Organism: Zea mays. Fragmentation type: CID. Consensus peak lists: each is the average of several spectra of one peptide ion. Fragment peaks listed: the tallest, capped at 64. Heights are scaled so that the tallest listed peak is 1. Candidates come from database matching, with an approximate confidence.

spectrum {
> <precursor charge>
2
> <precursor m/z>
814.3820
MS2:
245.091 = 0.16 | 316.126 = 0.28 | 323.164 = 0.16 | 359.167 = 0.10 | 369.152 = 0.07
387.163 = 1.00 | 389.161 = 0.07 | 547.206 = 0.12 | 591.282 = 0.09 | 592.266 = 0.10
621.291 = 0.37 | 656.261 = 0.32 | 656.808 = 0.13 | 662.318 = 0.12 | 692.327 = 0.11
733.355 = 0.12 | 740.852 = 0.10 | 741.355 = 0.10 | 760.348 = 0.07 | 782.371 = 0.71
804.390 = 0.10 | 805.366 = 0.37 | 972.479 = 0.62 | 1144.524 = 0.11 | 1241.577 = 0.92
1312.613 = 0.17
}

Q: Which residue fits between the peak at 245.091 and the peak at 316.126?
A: The distance between the peaks is 71.035, which fits the residue mass of alanine (A), 71.037.

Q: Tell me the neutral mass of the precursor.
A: 1626.749 Da; that is (m/z − 1.00728) times 2.

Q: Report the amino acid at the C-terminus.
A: Arginine, symbol R.

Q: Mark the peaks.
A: {"245.09": "b2", "316.13": "b3", "323.16": "b4-CH4SO", "359.17": "a4", "369.15": "b4-H2O", "387.16": "b4", "591.28": "y5", "592.27": "b7-CH4SO", "621.29": "y13²⁺", "656.26": "b7", "656.81": "y14²⁺", "662.32": "y6", "692.33": "y15²⁺", "733.36": "y7", "740.85": "y16²⁺", "741.36": "y16²⁺ M+1", "760.35": "b9-CH4SO", "782.37": "precursor-CH4SO²⁺", "804.39": "y8", "805.37": "precursor-H2O²⁺", "972.48": "y10", "1144.52": "y12", "1241.58": "y13", "1312.61": "y14"}

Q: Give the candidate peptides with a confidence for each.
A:
#1 M[+15.9949]PAAPGDPAAAAAMVDR: high

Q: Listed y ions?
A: y5, y6, y7, y8, y10, y12, y13, y14, y15 and y16.